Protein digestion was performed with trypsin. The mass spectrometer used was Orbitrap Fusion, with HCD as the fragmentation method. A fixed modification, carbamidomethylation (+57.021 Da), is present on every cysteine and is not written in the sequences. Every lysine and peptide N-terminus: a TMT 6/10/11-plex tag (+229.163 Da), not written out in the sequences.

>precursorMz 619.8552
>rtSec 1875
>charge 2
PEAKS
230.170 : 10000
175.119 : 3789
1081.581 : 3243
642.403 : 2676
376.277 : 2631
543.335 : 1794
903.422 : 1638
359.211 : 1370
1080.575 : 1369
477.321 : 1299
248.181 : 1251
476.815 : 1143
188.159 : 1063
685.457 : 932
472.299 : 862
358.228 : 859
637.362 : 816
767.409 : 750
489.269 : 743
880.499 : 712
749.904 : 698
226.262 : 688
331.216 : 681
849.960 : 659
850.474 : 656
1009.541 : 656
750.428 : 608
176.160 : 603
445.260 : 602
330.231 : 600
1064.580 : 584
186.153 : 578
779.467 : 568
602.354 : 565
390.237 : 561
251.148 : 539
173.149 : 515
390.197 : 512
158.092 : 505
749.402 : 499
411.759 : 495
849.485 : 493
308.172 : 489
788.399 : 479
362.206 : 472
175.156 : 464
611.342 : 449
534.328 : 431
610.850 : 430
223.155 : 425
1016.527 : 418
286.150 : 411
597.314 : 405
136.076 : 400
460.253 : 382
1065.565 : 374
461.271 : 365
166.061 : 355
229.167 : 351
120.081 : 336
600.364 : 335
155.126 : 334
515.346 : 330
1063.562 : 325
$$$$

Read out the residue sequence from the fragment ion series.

Precursor m/z 619.8552 at 2+ works out to 1237.696 Da neutral mass.

We read the y series from the C-terminus, starting from water plus a proton (19.018):
y1 175.119: +156.101 = R
y ion 460.253: +285.134 = possibly E + R, or V + W
y ion 597.314: +137.061 = H
y ion 767.409: +170.095 = possibly A + V, or G + L/I
y ion 880.499: +113.090 = L/I
Interval from the last y ion to the full peptide (MH+): 358.20 = E with the terminal +229.16

b series (read from the N-terminus; start 1.007, a proton):
b1 359.211: +358.204 = E with the terminal +229.16
b2 472.299: +113.088 = L/I
b3 543.335: +71.036 = A
b4 642.403: +99.068 = V
b5 779.467: +137.064 = H
b ion 1064.580: +285.113 = an open gap
From the last b ion to the whole peptide (MH+ - H2O): 156.11 = R

Result: ELAVH[gap 285.113]R, incomplete where a mass is shown. L = Leu or Ile.

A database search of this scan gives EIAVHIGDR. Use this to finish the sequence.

The gap of 285.113 is IGD, calculated 285.132.
Calculated mass 1237.698 Da; observed 1237.696 Da.

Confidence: 99%
Fragment matches:
230.170 whole tag
175.119 y1
642.403 b4
543.335 b3
359.211 b1
472.299 b2
767.409 y7
880.499 y8
331.216 a1
1064.580 b8
779.467 b5
390.237 b5++
158.092 y1-NH3
749.402 y7-H2O
308.172 int AVH
611.342 prec-NH3++
610.850 prec-H2O++
597.314 y5
460.253 y4
515.346 a3